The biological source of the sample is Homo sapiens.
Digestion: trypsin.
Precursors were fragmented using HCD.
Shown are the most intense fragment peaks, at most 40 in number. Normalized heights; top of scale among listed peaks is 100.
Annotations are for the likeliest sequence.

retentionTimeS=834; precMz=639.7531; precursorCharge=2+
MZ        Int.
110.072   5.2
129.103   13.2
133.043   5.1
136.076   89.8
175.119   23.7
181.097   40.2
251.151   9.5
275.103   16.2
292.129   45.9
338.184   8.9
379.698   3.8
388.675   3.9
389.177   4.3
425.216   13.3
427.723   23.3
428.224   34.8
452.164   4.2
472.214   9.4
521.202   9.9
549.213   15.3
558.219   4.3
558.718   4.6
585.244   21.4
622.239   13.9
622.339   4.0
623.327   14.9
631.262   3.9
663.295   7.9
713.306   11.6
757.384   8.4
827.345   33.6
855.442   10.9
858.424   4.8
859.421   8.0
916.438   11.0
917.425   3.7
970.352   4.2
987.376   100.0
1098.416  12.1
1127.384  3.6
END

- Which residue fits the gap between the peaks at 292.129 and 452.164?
  The distance between the peaks is 160.035, which fits the residue mass of cysteine (C) with carbamidomethylation, 160.031.

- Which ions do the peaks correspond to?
  175.119 -> y_1, 338.184 -> y_2, 425.216 -> y_3, 585.244 -> y_4, 713.306 -> y_5, 827.345 -> y_6, 987.376 -> y_7, 558.219 -> y_8++, 292.129 -> b_2, 452.164 -> b_3, 970.352 -> y_7-NH3, 1098.416 -> y_8-NH3, 549.213 -> y_8-H2O++, 275.103 -> b_2-NH3, 133.043 -> imm(C(cam)), 136.076 -> imm(Y), 558.718 -> y_8++ M+1

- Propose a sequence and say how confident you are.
  YQC[Carbamidomethyl]NQC[Carbamidomethyl]SYR
Certainty: near certain, 99%
Alternative assignments: none in contention

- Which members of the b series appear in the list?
  b2 and b3.

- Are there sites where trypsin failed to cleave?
  It has none.